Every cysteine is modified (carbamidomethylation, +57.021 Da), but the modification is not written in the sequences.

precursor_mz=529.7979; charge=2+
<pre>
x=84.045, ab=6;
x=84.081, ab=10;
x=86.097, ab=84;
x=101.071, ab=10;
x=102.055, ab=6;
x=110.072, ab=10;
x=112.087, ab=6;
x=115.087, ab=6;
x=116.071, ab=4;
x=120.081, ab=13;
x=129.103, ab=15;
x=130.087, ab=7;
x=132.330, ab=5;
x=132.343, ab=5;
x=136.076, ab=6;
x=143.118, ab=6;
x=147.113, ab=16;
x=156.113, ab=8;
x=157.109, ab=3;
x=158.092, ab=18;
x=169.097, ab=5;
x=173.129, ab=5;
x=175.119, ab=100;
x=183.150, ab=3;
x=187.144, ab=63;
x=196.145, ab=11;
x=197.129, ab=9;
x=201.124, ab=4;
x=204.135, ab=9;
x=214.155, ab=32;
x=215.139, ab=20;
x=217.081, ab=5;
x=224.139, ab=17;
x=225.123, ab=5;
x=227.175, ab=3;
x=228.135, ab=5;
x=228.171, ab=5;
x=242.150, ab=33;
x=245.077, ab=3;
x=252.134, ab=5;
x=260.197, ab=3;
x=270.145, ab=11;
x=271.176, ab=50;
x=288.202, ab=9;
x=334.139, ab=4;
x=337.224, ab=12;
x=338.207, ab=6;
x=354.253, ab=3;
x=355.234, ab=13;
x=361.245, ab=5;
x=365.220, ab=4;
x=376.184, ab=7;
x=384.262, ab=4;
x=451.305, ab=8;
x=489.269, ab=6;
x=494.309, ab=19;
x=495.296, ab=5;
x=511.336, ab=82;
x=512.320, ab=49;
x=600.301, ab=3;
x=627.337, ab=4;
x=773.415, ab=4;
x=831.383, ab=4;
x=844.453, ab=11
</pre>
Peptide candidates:
  TLAGVQLGN(+0.98)GK | fair
Peak identities: 84.05 immonium Q-NH3, 84.08 immonium K-NH3, 86.10 immonium L/I, 101.07 immonium Q, 129.10 y1-H2O, 130.09 y1-NH3, 147.11 y1, 187.14 a2, 197.13 b2-H2O, 204.14 y2, 215.14 b2, 228.14 internal AGV, 242.15 internal LAG, 376.18 y4, 489.27 y5, 600.30 y6-NH3, 773.42 y8, 844.45 y9

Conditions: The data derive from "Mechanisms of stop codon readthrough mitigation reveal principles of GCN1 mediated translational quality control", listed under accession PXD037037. The study's record names Caenorhabditis elegans and Homo sapiens. For digestion, trypsin was used. MS2 spectra: HCD, acquired on Q Exactive HF.